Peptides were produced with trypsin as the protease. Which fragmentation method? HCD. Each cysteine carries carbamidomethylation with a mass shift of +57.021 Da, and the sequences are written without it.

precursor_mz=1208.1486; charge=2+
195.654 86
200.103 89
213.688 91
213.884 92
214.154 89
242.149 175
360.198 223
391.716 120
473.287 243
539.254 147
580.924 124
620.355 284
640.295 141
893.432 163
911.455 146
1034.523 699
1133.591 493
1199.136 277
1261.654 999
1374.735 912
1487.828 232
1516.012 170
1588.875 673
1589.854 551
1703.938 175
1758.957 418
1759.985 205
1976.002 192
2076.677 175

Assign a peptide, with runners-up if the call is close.
QLAQDTGLTILQVNNWFINAR (confident)

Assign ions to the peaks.
1261.654 (y10) | 1374.735 (y11) | 1034.523 (y8) | 1588.875 (y13) | 1133.591 (y9) | 1758.957 (y15) | 620.355 (y5) | 1199.136 (parent-H2O++) | 473.287 (y4) | 1487.828 (y12) | 360.198 (y3) | 242.149 (b2) | 539.254 (b5-NH3) | 911.455 (b9-NH3) | 640.295 (b6-NH3) | 214.154 (a2) | 200.103 (internal AQ)

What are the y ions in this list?
y3, y4, y5, y8, y9, y10, y11, y12, y13 and y15.